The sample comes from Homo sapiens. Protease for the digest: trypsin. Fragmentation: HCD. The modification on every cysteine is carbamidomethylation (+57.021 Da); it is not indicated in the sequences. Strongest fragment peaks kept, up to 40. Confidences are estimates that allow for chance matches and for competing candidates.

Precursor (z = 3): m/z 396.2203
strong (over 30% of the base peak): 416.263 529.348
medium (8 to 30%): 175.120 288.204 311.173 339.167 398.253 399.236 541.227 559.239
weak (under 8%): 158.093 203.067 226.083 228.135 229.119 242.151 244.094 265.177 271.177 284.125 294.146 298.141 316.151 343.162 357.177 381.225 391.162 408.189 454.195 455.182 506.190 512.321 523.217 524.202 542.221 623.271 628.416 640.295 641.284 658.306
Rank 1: ENLDSVIQIR (firm, 99%)
Mods: none; Elemental formula: C50H87N15O18; Theoretical neutral mass: 1185.6354 Da; Mass error: +3.1 ppm; Matched intensity: 87%; Organism: Homo sapiens; Observed mass: 1185.639 Da; Order not fixed by the main ion series: E1-N2, D4-S5
Peak annotations: 175.120 y1+, 288.204 y2+, 416.263 y3+, 529.348 y4+, 265.177 y4++, 628.416 y5+, 244.094 b2+, 357.177 b3+, 559.239 b5+, 658.306 b6+, 158.093 y1-NH3+, 271.177 y2-NH3+, 398.253 y3-H2O+, 399.236 y3-NH3+, 512.321 y4-NH3+, 226.083 b2-H2O+, 339.167 b3-H2O+, 454.195 b4-H2O+, 455.182 b4-NH3+, 541.227 b5-H2O+, 640.295 b6-H2O+, 641.284 b6-NH3+, 203.067 int. DS, 228.135 int. NL, 229.119 int. LD, 242.151 int. IQ, 298.141 int. LDS-H2O, 316.151 int. LDS, 343.162 int. NLD